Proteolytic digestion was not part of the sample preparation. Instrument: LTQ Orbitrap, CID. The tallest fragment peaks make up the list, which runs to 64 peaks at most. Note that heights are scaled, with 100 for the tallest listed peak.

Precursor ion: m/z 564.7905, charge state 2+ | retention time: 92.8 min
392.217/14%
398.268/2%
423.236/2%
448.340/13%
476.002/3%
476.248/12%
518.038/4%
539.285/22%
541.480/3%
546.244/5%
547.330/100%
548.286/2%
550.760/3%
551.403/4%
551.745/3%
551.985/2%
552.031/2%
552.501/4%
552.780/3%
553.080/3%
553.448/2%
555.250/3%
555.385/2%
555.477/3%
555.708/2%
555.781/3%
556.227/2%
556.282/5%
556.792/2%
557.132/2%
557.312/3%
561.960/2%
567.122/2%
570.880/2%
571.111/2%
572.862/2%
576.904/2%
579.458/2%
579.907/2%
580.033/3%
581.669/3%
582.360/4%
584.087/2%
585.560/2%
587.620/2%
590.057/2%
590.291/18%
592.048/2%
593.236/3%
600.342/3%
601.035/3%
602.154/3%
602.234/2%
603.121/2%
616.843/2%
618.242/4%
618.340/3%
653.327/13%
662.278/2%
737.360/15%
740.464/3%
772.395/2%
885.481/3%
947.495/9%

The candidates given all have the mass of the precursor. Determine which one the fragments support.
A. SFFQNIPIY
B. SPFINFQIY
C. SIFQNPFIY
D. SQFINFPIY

Option D: SQFINFPIY. How many b and y ions does each candidate match? 3 for A, 1 for B, 5 for C and 7 for D.

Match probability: 0.99
Fragment annotation: y(4) at 539.285 | b(5) at 590.291 | b(6) at 737.360 | y(3) at 392.217 | y(5) at 653.327 | b(4) at 476.248 | b(8) at 947.495 | precursor-H2O(2+) at 555.781